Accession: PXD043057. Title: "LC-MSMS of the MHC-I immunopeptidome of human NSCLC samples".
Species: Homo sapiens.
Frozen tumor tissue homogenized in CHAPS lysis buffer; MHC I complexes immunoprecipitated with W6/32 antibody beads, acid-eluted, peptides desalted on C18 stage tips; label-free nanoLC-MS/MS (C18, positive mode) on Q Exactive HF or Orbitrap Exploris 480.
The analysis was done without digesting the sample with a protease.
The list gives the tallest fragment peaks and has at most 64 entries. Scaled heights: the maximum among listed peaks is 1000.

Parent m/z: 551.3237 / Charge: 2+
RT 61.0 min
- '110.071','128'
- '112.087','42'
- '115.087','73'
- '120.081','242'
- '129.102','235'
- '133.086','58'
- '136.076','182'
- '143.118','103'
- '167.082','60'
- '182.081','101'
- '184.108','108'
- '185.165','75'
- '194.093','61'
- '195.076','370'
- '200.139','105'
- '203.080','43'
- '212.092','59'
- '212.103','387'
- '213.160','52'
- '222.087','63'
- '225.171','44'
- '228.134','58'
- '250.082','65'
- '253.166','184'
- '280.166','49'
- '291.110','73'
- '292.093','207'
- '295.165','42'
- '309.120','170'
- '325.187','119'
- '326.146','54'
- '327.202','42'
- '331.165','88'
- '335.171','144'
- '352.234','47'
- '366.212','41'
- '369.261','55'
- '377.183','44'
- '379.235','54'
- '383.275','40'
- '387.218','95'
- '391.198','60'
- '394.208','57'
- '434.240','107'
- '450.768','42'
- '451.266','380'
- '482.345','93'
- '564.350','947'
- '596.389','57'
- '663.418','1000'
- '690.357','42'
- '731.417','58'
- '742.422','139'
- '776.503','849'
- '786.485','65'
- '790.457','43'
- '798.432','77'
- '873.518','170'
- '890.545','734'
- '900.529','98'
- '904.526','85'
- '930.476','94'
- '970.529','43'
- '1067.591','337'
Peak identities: immonium R-NH3 at 112.087; immonium Y at 136.076; y1 at 182.081; a2 at 184.108; internal LV-CO at 185.165; b2-H2O at 194.093; b2-NH3 at 195.076; internal NL-CO at 200.139; b2 at 212.103; internal LV at 213.160; internal NL at 228.134; y2 at 295.165; b3-NH3 at 309.120; internal PNL at 325.187; b3 at 326.146; internal NLV at 327.202; internal VIR at 369.261; internal IRI at 383.275; y3-NH3 at 434.240; y3 at 451.266; internal LVIR at 482.345; y4 at 564.350; y5 at 663.418; y6 at 776.503; b7-NH3 at 790.457; y7-NH3 at 873.518; y7 at 890.545
Assignment: NPNLVIRIY
Probability: 0.99
Modified residues: none | Calculated mass: 1100.6342 Da | Share of listed intensity explained: 65% | Backbone bonds with an ion: 7 of 8 | Protein's organism: Homo sapiens | Stretches of unproven order: N1-P2